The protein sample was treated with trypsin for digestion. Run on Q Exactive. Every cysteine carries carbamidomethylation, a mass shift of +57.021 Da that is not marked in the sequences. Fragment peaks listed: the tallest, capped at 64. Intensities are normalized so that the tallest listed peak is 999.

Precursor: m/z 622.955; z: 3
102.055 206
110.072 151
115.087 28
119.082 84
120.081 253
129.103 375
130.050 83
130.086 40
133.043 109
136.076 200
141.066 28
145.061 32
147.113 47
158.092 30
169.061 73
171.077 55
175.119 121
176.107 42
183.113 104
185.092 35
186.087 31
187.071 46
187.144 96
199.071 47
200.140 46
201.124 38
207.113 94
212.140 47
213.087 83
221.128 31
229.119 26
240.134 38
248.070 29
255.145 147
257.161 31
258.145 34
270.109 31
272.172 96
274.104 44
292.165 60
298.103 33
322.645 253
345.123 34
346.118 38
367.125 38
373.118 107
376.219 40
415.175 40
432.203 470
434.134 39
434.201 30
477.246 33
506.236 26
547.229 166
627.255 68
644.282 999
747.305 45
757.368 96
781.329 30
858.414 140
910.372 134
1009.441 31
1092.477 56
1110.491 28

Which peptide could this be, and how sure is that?
YKGQCSGEVTLPDCPR [98%]

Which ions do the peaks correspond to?
644.282	y5
432.203	y3
322.645	y5²⁺
102.055	imm E
136.076	imm Y
547.229	y4
255.145	y2-NH3
858.414	y7
910.372	b8
175.119	y1
133.043	imm C(cam)
373.118	internal-PDC
183.113	internal-VT-H2O
757.368	y6
272.172	y2
213.087	internal-PD
169.061	internal-GE-H2O
627.255	y5-NH3
292.165	b2
1092.477	b10-H2O
187.071	internal-GE
274.104	internal-SGE
415.175	y3-NH3
434.134	internal-CSGE
201.124	internal-VT
346.118	internal-GQC
185.092	internal-PD-CO
477.246	b4
145.061	internal-SG
1009.441	b9
186.087	internal-GQ
158.092	y1-NH3
781.329	b7
248.070	internal-CS
1110.491	b10
229.119	internal-EV

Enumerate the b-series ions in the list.
b2, b4, b7, b8, b9 and b10.

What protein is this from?
Afamin (AFM, F7B3I5), residues 73 to 88.

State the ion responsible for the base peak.
m/z 644.282 is assigned as y5, that is, the last 5 residues (PDCPR), charge 1+.

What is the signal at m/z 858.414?
That peak, m/z 858.414, is y7: the last 7 residues (TLPDCPR), charge 1+.